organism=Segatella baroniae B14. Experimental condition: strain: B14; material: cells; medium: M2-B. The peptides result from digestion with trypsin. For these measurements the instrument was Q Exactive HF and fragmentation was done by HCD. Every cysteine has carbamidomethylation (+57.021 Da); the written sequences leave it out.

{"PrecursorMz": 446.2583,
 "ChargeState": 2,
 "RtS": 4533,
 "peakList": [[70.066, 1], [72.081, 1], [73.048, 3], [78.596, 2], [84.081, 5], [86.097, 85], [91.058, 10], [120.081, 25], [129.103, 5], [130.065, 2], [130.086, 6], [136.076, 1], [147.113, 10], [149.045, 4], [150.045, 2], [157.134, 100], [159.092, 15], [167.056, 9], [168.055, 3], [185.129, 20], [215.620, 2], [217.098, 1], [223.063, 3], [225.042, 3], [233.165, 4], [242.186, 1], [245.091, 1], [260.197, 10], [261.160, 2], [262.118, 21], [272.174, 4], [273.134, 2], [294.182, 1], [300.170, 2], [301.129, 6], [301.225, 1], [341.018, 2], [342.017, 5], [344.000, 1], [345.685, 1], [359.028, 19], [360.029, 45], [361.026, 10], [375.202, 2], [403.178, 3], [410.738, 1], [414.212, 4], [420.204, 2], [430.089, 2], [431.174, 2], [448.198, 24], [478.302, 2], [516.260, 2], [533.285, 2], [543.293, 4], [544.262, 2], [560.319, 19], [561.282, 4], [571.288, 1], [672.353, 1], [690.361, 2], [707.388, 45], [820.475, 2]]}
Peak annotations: 147.113 y1 | 260.197 y2 | 560.319 y4 | 707.388 y5 | 820.475 y6 | 410.738 y6 2+ | 185.129 b2 | 129.103 y1-H2O | 130.086 y1-NH3 | 242.186 y2-H2O | 543.293 y4-NH3 | 690.361 y5-NH3 | 345.685 y5-NH3 2+ | 157.134 a2 | 233.165 int. LF-CO | 261.160 int. LF | 262.118 int. FN | 272.174 int. WL-CO | 273.134 int. NW-CO | 300.170 int. WL | 301.129 int. NW | 375.202 int. LFN | 414.212 int. NWL | 448.198 int. FNW | 561.282 int. LFNW | 84.081 K-NH3 immonium | 86.097 L/I immonium | 120.081 F immonium | 159.092 W immonium
Hits:
1. ALFNWLK [secure]
Molecular formula: C45H66N10O9
Calculated mass: 890.5014 Da
Precursor error: +0.7 ppm
Cleavages seen: 5 of 6
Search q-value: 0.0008
Protein: YhcH/YjgK/YiaL family protein (PBR_1061, D8DSU2)
Protein positions: 76-82
Taxon: Segatella baroniae
Measured neutral mass: 890.502 Da